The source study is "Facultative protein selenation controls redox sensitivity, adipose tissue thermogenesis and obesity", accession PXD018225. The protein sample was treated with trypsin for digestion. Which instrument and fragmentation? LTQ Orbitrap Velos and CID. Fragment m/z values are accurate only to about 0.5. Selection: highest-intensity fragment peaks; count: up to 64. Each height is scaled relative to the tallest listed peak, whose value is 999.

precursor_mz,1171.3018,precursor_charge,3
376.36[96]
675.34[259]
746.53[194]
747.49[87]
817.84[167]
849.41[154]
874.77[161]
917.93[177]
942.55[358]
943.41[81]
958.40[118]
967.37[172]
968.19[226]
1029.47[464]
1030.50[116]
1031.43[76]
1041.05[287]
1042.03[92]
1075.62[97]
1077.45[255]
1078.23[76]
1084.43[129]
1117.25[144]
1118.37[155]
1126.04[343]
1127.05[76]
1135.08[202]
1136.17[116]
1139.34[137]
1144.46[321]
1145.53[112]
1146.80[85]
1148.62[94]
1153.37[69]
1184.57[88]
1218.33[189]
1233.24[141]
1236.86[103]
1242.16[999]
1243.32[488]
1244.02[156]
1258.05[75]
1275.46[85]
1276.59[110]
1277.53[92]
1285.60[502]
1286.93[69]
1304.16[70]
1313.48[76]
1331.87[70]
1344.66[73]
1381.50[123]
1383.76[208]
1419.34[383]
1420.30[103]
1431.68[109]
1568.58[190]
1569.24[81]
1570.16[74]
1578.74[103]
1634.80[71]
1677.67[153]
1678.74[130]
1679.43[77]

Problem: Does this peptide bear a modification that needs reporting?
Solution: Yes - a TMT 6/10/11-plex tag on the N-terminus, a TMT 6/10/11-plex tag on K10 and a TMT 6/10/11-plex tag on K26.

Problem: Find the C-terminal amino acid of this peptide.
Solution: Lysine, symbol K.

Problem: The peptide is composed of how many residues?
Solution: The peptide has 26 residues.

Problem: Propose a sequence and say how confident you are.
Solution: {"(+229.16)-FTQQDIDEAK(+229.16)LSVFSTVDSPVAPSDK(+229.16)": "99%"}

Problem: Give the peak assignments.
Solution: 376.36 y1; 675.34 y4; 746.53 y5; 747.49 y5 13C; 817.84 b10 2+; 849.41 b5; 917.93 b12 2+; 942.55 y7; 943.41 y7 13C; 967.37 b13 2+; 1029.47 y8; 1030.50 y8 13C; 1041.05 b14 2+; 1075.62 b15-H2O 2+; 1077.45 b7; 1084.43 b15 2+; 1118.37 y17 2+; 1126.04 b16-H2O 2+; 1135.08 b16 2+; 1144.46 y9; 1145.53 y9 13C; 1153.37 y18 2+; 1184.57 b17 2+; 1218.33 y19 2+; 1233.24 b18-H2O 2+; 1242.16 b18 2+; 1275.46 y20 2+; 1276.59 b19-H2O 2+; 1285.60 b19 2+; 1344.66 y11; 1383.76 b21 2+; 1419.34 b22 2+; 1431.68 y12; 1569.24 b25 2+; 1578.74 y13; 1634.80 b10; 1677.67 y14; 1678.74 y14 13C

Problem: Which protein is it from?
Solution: Presequence protease, mitochondrial (Pitrm1, Q8K411), residues 946 to 971.